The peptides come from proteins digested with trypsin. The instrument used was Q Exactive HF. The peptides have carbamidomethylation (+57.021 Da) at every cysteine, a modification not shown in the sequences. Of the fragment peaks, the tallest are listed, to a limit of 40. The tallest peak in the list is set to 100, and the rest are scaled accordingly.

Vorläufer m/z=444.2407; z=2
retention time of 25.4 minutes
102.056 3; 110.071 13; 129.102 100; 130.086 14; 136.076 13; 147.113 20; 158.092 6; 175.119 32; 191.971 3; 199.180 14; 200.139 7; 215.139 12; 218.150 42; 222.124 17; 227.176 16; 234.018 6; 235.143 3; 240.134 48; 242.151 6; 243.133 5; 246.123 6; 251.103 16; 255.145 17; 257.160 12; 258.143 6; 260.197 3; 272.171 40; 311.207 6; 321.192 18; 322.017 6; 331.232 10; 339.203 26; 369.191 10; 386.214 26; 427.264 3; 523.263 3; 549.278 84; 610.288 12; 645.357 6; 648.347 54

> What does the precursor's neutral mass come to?
The calculation (m/z − 1.00728) × 2 returns 886.467 Da.

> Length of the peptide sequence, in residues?
Residues: 7.

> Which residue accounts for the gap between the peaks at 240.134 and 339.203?
The interval measures 99.069 and matches valine (V), residue mass 99.068.

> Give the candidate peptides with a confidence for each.
[Gln->pyro-Glu]-QKVYNPR, almost certain, 99%

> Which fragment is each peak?
136.08 -> Imm-Y; 158.09 -> y1-NH3; 175.12 -> y1; 222.12 -> b2-H2O; 240.13 -> b2; 255.15 -> y2-NH3; 272.17 -> y2; 311.21 -> a3; 321.19 -> b3-H2O; 339.20 -> b3; 369.19 -> y3-NH3; 386.21 -> y3; 549.28 -> y4; 648.35 -> y5

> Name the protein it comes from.
ATP-dependent RNA helicase DHX15 (DHX15, O43143), residues 444 to 450.

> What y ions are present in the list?
y1, y2, y3, y4 and y5.

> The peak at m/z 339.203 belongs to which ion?
Ion b3 is the peak at m/z 339.203: the first 3 residues (QKV), charge 1+.

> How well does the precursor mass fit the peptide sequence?
The computed m/z is 444.2403; the error is therefore +0.8 ppm.